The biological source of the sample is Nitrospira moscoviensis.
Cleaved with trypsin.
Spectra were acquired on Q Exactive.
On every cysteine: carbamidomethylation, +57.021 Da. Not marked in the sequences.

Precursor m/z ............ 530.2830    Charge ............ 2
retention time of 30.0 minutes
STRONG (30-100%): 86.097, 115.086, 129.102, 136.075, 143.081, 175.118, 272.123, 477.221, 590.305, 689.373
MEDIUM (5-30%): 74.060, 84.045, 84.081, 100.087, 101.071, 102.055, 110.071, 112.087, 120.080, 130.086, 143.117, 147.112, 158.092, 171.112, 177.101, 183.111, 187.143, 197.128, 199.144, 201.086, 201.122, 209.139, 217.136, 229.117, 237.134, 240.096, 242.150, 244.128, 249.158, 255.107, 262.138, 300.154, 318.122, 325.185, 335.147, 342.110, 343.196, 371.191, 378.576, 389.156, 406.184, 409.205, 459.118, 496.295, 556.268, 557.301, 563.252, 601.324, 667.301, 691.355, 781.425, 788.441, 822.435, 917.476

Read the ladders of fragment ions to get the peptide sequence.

From precursor m/z 530.2830 and charge 2+, the neutral mass comes to 1058.551 Da.

y-ion ladder, read starting at the C-terminus, from H2O plus a proton (19.018):
y1 175.118: +156.100 = R
y2 335.147: +160.029 = C(+57.02)
y3 406.184: +71.037 = A
y4 477.221: +71.037 = A
y5 590.305: +113.084 = L/I
y6 689.373: +99.068 = V
y7 788.441: +99.068 = V
y8 917.476: +129.035 = E
From: last y ion; to: whole peptide (MH+); difference: 142.08 = tentatively A + A

b-ion ladder, read starting at the N-terminus, from a single proton (1.007):
b2 143.081: +142.074 = tentatively A + A
b3 272.123: +129.042 = E
b4 371.191: +99.068 = V

These steps get as far as [142.074]EVVLAACR, leaving the gaps open. Leu and Ile weigh the same, so both are written L.

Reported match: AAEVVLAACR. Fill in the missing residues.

142.074 = AA (calculated 142.074)
Peptide mass: 1058.554 Da (calculated).

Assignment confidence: 99%
Interpreted peaks: 84.05 imm(E-H2O), 86.10 imm(L/I), 102.06 imm(E), 112.09 imm(R-NH3), 115.09 a2+, 143.08 b2+, 158.09 y1-NH3+, 175.12 y1+, 199.14 internal-VV, 201.09 internal-AE, 201.12 internal-EV-CO, 229.12 internal-EV, 244.13 a3+, 272.12 b3+, 300.15 internal-AEV, 318.12 y2-NH3+, 335.15 y2+, 343.20 a4+, 371.19 b4+, 389.16 y3-NH3+, 406.18 y3+, 477.22 y4+, 590.31 y5+, 689.37 y6+, 788.44 y7+, 917.48 y8+